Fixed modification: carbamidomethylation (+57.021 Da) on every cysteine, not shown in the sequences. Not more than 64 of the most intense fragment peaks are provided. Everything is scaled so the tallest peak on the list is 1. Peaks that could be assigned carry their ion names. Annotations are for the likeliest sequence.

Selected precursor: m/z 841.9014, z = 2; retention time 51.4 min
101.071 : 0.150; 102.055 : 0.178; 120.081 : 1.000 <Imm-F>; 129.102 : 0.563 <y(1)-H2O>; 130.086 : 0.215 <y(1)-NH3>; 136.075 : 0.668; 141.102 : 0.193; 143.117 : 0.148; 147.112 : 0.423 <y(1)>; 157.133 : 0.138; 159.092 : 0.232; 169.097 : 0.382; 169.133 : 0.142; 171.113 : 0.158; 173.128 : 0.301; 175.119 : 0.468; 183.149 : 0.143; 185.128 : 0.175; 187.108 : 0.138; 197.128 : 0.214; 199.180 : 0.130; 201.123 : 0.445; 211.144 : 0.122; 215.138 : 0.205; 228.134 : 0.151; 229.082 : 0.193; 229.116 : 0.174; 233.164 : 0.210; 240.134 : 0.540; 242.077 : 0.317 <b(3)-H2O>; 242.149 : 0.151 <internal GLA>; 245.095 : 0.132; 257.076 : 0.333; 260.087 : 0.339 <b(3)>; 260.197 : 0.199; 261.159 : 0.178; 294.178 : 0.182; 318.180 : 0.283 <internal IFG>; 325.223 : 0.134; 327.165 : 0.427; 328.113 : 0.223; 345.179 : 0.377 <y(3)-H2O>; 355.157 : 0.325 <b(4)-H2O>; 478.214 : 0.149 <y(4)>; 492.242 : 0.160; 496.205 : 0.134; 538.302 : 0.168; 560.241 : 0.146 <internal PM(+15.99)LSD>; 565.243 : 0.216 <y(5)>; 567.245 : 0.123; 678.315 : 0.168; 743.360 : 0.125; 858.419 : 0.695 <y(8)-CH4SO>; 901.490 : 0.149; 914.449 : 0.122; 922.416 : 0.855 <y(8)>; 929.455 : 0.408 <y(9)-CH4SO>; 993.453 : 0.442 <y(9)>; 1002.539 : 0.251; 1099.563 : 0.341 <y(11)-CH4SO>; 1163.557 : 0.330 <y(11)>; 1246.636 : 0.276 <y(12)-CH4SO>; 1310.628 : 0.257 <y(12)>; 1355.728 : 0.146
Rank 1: GN(+0.98)SIFGLAPM(+15.99)LSDTDK (confidence 75%); or GN(+0.98)SIFGLAP(+15.99)MLSDTDK (confidence 20%)
Protein: Alkaline phosphatase, tissue-nonspecific isozyme (ALPL, P05186)
Precursor neutral mass: 1681.788 Da

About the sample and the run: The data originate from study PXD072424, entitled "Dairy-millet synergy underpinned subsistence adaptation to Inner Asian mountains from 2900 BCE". The sample was prepared from Homo sapiens. Sample details: material: dental calculus; extract: EDTA demineralization, FASP tryptic digest. Proteins were cut into peptides with trypsin. The instrument was Q Exactive HF.